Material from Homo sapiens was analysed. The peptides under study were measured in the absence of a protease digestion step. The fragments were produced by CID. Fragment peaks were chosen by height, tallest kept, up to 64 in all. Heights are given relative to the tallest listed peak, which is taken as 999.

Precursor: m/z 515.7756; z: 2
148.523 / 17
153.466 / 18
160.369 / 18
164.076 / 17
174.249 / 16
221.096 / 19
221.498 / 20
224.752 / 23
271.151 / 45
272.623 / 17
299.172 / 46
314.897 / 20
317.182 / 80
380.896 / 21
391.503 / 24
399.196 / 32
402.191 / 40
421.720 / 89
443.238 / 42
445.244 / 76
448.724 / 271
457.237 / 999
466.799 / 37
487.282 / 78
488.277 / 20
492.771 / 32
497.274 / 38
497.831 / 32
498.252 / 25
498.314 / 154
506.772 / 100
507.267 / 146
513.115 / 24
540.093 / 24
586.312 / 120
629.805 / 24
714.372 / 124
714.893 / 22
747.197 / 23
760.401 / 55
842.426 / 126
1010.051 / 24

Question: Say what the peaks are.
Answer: 457.237 b8^2, 448.724 b8-17^2, 507.267 p-17^2, 842.426 b7, 714.372 b6, 586.312 b5, 506.772 p-18^2, 421.720 b7^2, 317.182 y3, 445.244 y4, 760.401 y7, 299.172 y3-18, 271.151 b2, 402.191 b3, 399.196 internal AQQA, 498.252 b4-17

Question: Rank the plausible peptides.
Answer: NRMLAQQAV [99%]